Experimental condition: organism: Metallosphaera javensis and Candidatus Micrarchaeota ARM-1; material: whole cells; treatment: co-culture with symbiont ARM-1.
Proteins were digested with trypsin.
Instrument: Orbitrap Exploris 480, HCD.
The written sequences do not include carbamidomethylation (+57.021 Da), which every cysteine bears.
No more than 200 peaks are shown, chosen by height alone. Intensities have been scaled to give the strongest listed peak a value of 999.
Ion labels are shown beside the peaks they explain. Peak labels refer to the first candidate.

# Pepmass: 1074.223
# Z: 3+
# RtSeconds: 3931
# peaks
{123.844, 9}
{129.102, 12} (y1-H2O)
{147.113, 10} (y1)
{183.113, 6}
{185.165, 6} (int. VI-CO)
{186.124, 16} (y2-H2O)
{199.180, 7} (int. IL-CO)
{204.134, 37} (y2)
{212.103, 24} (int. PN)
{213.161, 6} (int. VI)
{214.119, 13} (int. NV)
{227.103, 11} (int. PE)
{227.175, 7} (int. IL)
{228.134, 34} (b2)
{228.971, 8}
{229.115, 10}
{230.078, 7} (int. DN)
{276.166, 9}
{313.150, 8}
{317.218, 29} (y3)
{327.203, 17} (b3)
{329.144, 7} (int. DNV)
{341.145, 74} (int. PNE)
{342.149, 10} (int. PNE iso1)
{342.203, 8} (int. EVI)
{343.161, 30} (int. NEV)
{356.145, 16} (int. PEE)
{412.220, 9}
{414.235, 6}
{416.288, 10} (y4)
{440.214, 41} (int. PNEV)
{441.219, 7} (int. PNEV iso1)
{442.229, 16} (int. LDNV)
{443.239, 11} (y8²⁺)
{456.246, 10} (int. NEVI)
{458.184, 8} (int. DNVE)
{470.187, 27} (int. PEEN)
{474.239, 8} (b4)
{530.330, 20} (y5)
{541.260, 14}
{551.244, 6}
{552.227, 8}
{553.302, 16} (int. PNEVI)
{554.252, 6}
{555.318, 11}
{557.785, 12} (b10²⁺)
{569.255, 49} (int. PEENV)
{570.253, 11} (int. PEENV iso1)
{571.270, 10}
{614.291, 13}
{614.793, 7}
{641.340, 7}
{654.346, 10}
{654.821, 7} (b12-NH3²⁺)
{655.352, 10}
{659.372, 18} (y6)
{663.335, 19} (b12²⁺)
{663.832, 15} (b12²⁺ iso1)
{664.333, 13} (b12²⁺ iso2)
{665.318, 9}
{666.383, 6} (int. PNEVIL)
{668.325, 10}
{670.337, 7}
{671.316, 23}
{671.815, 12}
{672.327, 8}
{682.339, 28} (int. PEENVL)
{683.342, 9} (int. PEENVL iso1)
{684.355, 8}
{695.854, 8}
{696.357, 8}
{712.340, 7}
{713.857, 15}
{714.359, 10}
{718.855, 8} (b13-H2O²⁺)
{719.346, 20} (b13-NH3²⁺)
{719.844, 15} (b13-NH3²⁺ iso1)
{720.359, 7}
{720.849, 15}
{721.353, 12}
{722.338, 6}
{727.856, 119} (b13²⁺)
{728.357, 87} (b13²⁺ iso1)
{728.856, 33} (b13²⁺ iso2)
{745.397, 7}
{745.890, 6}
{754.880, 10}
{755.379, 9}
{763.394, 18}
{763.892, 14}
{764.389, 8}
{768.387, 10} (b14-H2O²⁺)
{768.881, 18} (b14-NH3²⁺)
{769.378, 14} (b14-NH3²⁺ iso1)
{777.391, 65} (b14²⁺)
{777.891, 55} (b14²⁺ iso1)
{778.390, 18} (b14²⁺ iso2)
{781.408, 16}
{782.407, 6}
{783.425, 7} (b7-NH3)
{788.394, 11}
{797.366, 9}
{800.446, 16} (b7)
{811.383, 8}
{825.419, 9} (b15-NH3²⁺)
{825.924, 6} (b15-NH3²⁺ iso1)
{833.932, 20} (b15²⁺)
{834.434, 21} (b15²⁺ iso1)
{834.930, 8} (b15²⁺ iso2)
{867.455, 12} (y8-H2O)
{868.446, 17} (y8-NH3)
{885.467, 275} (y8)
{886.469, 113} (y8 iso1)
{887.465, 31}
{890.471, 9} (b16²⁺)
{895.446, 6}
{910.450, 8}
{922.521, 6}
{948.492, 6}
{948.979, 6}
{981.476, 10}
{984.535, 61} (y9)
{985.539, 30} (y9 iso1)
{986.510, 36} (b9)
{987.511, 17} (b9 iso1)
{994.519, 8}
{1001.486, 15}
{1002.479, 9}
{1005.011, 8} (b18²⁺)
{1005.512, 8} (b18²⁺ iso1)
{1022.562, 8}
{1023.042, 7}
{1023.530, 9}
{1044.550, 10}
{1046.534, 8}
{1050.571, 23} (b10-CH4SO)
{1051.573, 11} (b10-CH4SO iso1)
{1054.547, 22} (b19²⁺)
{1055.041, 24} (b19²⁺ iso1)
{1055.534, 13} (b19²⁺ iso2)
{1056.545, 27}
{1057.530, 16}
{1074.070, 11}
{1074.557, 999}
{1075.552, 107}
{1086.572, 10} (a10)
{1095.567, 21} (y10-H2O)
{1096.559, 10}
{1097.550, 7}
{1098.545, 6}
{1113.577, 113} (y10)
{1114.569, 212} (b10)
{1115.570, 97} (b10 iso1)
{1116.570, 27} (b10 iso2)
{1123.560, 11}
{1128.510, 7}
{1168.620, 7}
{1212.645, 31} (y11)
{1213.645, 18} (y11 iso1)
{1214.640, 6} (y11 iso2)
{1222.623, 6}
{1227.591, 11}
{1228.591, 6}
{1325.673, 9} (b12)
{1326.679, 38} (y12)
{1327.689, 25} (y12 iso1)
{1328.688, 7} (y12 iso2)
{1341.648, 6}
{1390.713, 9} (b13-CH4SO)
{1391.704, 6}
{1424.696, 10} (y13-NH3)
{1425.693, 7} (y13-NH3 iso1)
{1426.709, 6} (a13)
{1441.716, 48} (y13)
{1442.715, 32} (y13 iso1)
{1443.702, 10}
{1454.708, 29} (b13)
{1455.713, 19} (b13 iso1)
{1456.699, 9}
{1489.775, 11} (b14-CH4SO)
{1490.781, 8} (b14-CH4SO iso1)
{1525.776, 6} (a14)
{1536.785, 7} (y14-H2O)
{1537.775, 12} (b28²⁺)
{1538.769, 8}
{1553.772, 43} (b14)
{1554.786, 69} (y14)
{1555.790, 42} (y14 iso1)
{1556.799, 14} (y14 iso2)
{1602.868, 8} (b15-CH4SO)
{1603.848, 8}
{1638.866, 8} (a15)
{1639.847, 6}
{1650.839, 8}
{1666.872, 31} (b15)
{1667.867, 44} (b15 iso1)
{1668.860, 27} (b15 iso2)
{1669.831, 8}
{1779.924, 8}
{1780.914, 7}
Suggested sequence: INVM(+15.99)GLRGEQPNEVILDNVEVPEENVLGK
P(correct): 99%
PTMs: oxidation on M4
Chemical formula: C138H230N38O48S
Calculated mass: 3219.6445 Da
Cleavages seen: 22 of 28
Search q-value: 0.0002
Order taken from the database: I1-N2, G5-R7, G8-E9, P11-N12, P22-E23